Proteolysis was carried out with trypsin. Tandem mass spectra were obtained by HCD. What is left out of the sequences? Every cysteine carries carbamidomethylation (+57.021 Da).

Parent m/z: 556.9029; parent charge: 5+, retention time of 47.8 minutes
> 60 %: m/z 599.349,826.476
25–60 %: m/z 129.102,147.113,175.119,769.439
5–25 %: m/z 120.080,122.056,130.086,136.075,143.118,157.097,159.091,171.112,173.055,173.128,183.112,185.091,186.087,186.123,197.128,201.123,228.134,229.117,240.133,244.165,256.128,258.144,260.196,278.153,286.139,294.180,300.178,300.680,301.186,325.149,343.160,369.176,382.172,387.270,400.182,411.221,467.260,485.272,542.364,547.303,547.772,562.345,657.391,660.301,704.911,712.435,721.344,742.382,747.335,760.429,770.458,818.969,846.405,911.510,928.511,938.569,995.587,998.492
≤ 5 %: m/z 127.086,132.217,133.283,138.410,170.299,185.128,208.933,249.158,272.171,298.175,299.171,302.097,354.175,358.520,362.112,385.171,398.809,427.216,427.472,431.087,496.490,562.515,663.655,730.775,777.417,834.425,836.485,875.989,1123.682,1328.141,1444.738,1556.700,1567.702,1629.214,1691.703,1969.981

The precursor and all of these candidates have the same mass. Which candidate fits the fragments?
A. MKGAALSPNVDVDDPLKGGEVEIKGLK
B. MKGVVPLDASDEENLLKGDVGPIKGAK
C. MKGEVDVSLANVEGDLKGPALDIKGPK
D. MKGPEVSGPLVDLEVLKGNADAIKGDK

(C)

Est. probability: 99%
Annotated peaks: y1-H2O 129.102, y1-NH3 130.086, y1 147.113, y2 244.165, internal GEV 286.139, internal LAN 299.171, y3 301.186, internal EGD 302.097, internal NVE-H2O 325.149, internal NVE 343.160, internal NVEG 400.182, y5 542.364, y11 2+ 562.345, y6 657.391, b6 660.301, y14 2+ 704.911, y15-H2O 2+ 760.429, y15 2+ 769.439, y16 2+ 818.969, b8 846.405, y17 2+ 875.989, y18 2+ 911.510, y9 938.569, y10 995.587, y11 1123.682